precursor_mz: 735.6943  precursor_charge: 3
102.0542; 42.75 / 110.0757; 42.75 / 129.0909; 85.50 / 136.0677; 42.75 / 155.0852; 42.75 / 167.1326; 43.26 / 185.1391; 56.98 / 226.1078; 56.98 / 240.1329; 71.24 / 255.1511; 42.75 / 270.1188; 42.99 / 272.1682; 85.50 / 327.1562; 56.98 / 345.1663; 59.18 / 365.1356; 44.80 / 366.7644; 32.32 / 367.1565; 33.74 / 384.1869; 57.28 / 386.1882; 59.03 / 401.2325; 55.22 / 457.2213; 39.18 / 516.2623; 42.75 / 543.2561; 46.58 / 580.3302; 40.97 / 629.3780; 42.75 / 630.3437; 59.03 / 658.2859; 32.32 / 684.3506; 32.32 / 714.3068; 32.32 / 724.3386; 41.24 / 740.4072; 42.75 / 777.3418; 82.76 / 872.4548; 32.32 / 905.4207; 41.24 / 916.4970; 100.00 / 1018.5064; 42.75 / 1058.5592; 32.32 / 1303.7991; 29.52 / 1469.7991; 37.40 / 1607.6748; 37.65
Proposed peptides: {"TSDKDTEQLEAAGTEILMPR": "high, 90%"}
Elemental formula: C91H153N25O36S | Calculated mass: 2204.0631 Da | Error: -0.9 ppm | Backbone bonds with an ion: 5 of 19 | Taxon: Corynebacterium glutamicum | Neutral mass: 2204.061 Da | Order not shown by the fragments: T1-E10, G13-T14, I16-M18, P19-R20
Identified fragments:
| m/z | ion |
|---|---|
| 272.1682 | y2 |
| 629.3780 | y5 |
| 916.4970 | y8 |
| 1058.5592 | y10 |
| 724.3386 | b14^2+ |
| 386.1882 | y3-17 |
| 740.4072 | y6-18 |
| 102.0542 | immonium E |

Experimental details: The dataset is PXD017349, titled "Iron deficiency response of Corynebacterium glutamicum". organism=Corynebacterium glutamicum ATCC 13032. Cells disrupted by bead beating; soluble proteins digested in solution with trypsin; ultrafiltered through a 10 kDa filter; nanoLC-MS/MS shotgun (DDA) and SWATH-MS on a TripleTOF 6600. Recorded for this sample: strain: ATCC 13032; genotype: wild type; material: cells; medium: glucose minimal medium; time: late exponential phase; treatment: regular iron; dose: 36 µM iron. The protease here was trypsin. Data were collected on TripleTOF 6600.